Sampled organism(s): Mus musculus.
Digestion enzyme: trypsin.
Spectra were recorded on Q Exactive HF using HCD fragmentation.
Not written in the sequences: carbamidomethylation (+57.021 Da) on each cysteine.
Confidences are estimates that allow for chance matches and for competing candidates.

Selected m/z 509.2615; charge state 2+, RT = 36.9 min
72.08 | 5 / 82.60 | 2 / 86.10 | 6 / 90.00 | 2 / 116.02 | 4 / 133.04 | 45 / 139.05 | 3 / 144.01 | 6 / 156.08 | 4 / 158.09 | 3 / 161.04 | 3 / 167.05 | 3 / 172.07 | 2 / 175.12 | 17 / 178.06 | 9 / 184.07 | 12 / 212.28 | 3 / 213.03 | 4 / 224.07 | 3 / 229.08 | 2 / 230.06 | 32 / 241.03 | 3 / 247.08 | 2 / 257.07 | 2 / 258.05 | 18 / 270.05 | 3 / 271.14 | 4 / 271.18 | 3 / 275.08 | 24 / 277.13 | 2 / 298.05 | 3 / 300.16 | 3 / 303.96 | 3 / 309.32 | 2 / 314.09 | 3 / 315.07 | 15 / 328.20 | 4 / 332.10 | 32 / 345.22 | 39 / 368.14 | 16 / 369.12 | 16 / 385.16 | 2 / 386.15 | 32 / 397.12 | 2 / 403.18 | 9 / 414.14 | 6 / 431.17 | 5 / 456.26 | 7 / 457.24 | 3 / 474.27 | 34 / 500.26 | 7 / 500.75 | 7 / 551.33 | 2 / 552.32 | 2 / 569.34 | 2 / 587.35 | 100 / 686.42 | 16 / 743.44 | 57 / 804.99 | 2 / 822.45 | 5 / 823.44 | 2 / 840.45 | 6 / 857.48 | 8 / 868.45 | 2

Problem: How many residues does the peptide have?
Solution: It contains 9 residues.

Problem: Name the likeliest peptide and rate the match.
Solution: CNGVLEGIR
Posterior probability: 0.99

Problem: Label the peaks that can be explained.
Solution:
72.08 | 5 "immonium V" / 82.60 | 2 "?" / 86.10 | 6 "immonium L/I" / 90.00 | 2 "?" / 116.02 | 4 "?" / 133.04 | 45 "a1" / 139.05 | 3 "?" / 144.01 | 6 "?" / 156.08 | 4 "?" / 158.09 | 3 "y1-NH3" / 161.04 | 3 "?" / 167.05 | 3 "?" / 172.07 | 2 "int(NG)" / 175.12 | 17 "y1" / 178.06 | 9 "?" / 184.07 | 12 "?" / 212.28 | 3 "?" / 213.03 | 4 "?" / 224.07 | 3 "?" / 229.08 | 2 "?" / 230.06 | 32 "?" / 241.03 | 3 "?" / 247.08 | 2 "a2" / 257.07 | 2 "b2-H2O" / 258.05 | 18 "b2-NH3" / 270.05 | 3 "?" / 271.14 | 4 "int(NGV)" / 271.18 | 3 "y2-NH3" / 275.08 | 24 "b2" / 277.13 | 2 "?" / 298.05 | 3 "?" / 300.16 | 3 "int(LEG)" / 303.96 | 3 "?" / 309.32 | 2 "?" / 314.09 | 3 "b3-H2O" / 315.07 | 15 "b3-NH3" / 328.20 | 4 "y3-NH3" / 332.10 | 32 "b3" / 345.22 | 39 "y3" / 368.14 | 16 "?" / 369.12 | 16 "?" / 385.16 | 2 "?" / 386.15 | 32 "?" / 397.12 | 2 "?" / 403.18 | 9 "a4" / 414.14 | 6 "b4-NH3" / 431.17 | 5 "b4" / 456.26 | 7 "y4-H2O" / 457.24 | 3 "y4-NH3" / 474.27 | 34 "y4" / 500.26 | 7 "prec-H2O^2" / 500.75 | 7 "prec-NH3^2" / 551.33 | 2 "?" / 552.32 | 2 "?" / 569.34 | 2 "y5-H2O" / 587.35 | 100 "y5" / 686.42 | 16 "y6" / 743.44 | 57 "y7" / 804.99 | 2 "?" / 822.45 | 5 "?" / 823.44 | 2 "?" / 840.45 | 6 "y8-NH3" / 857.48 | 8 "y8" / 868.45 | 2 "?"

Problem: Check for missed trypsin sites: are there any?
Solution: Count: 0.